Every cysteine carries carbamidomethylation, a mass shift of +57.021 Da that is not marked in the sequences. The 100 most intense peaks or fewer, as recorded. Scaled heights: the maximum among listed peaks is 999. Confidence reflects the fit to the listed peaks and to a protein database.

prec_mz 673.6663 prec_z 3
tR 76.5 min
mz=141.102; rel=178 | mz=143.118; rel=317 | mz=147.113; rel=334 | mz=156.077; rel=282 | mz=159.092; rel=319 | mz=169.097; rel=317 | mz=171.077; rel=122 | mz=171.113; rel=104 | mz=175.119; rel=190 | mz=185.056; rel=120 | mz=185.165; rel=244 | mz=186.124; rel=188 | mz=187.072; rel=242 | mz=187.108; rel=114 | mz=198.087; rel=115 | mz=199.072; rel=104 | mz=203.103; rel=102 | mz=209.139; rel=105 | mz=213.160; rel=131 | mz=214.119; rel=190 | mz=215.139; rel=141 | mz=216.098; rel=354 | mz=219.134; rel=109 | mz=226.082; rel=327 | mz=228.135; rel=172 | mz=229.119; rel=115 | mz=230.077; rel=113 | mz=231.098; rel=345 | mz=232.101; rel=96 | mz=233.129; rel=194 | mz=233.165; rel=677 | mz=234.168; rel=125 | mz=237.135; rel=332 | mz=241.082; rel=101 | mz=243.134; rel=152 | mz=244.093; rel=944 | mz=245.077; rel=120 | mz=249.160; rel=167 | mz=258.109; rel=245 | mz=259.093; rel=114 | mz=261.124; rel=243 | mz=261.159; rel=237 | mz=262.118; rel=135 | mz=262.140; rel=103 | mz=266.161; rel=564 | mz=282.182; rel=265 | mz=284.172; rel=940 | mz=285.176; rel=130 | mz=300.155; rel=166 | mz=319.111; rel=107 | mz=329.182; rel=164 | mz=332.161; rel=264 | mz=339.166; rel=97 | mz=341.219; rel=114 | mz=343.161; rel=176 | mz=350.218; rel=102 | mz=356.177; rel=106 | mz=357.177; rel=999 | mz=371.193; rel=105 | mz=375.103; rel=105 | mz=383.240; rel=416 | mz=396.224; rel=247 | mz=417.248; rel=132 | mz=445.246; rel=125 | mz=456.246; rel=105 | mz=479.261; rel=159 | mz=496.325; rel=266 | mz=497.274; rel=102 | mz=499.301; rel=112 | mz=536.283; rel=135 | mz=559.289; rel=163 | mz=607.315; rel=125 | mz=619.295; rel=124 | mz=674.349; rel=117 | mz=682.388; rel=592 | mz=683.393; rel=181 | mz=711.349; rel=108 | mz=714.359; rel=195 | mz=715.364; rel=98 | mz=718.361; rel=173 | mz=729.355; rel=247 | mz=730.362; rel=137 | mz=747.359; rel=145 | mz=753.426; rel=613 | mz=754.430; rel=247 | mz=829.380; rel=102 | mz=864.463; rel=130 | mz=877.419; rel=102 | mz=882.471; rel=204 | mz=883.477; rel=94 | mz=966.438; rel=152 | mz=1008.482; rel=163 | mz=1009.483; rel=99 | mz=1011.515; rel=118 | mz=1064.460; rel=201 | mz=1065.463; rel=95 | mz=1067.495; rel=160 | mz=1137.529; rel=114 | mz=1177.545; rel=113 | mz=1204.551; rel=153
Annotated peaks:
  147.113 y1+
  233.129 a2+
  258.109 int(EAG)
  261.124 b2+
  266.161 y2-H2O+
  282.182 int(PAL)
  284.172 y2+
  285.176 y2+ isotope
  300.155 int(GEI)
  329.182 int(LNT)
  332.161 b3+
  350.218 int(IVH)
  371.193 int(AGEI)
  383.240 y3+
  396.224 int(PALN)
  417.248 a4+
  445.246 b4+
  479.261 int(EIVH)
  496.325 y4+
  497.274 int(PALNT)
  559.289 b5+
  682.388 y6+
  683.393 y6+ isotope
  729.355 b7-H2O+
  730.362 b7-H2O+ isotope
  753.426 y7+
  754.430 y7+ isotope
  864.463 y8-H2O+
  877.419 b8-NH3+
  882.471 y8+
  883.477 y8+ isotope
  1008.482 b9+
  1009.483 b9+ isotope
  1011.515 y9+
  1137.529 b10+
Candidate: YPALNTSFNEEAGEIVHK (strong)
Modifications: none
Molecular formula: C90H135N23O30
Calculated monoisotopic mass: 2017.9745 Da
Precursor error: +1.3 ppm
Share of listed intensity explained: 40%
Cleavages seen: 12 of 17
From protein: Dihydrolipoyllysine-residue acetyltransferase component of pyruvate dehydrogenase complex (pdhC, Q59821)
Location: 272-289
Species: Staphylococcus aureus
Stretches of unproven order: Y1-P2, T6-N9, G13-E14

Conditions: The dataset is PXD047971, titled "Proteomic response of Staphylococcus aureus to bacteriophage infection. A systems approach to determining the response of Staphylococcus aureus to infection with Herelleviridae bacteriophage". The analysed material came from Staphylococcus aureus. Cells were lysed with lysostaphin and deoxycholate, reduced with TCEP, alkylated with chloroacetamide, precipitated with chloroform-methanol, digested with trypsin and desalted on C18. Analysis was by nanoLC reversed-phase C18 on a Q Exactive HF-X with nano-ESI. Sample conditions: strain: SA191REV (sequence type 239); material: cells; medium: LB. Digestion protease: trypsin.